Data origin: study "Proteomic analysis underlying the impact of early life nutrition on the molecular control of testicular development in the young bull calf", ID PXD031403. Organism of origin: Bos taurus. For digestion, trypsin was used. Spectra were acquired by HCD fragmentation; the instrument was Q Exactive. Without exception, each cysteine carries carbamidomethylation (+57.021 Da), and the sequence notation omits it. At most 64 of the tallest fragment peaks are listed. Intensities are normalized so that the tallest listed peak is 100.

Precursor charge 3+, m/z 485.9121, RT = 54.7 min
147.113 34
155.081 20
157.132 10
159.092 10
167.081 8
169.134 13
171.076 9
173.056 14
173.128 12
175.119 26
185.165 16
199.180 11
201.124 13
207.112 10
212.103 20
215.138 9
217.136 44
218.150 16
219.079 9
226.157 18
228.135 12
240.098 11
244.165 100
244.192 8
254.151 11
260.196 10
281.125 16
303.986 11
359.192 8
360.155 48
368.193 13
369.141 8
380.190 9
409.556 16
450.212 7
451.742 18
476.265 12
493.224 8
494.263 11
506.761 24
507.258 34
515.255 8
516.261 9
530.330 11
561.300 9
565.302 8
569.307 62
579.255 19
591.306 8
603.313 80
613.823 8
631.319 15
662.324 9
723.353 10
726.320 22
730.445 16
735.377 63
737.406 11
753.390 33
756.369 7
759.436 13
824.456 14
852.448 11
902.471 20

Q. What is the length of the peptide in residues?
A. A total of 14 residues.

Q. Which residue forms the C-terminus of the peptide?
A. K, that is, lysine.

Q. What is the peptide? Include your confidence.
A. GDGPVQGTIHFEAK
Confidence: 0.99
Alternative assignments: none found

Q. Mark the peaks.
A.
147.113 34 y1
155.081 20 ?
157.132 10 ?
159.092 10 ?
167.081 8 ?
169.134 13 ?
171.076 9 ?
173.056 14 b2
173.128 12 ?
175.119 26 ?
185.165 16 ?
199.180 11 ?
201.124 13 y2-NH3
207.112 10 ?
212.103 20 ?
215.138 9 ?
217.136 44 ?
218.150 16 y2
219.079 9 ?
226.157 18 ?
228.135 12 ?
240.098 11 ?
244.165 100 ?
244.192 8 ?
254.151 11 ?
260.196 10 ?
281.125 16 ?
303.986 11 ?
359.192 8 ?
360.155 48 ?
368.193 13 ?
369.141 8 ?
380.190 9 ?
409.556 16 y11+++
450.212 7 ?
451.742 18 y8++
476.265 12 ?
493.224 8 ?
494.263 11 y4
506.761 24 y9-H2O++
507.258 34 y9-NH3++
515.255 8 ?
516.261 9 ?
530.330 11 ?
561.300 9 ?
565.302 8 y10++
569.307 62 ?
579.255 19 ?
591.306 8 ?
603.313 80 ?
613.823 8 y11++
631.319 15 y5
662.324 9 ?
723.353 10 ?
726.320 22 ?
730.445 16 ?
735.377 63 ?
737.406 11 ?
753.390 33 ?
756.369 7 ?
759.436 13 ?
824.456 14 ?
852.448 11 ?
902.471 20 y8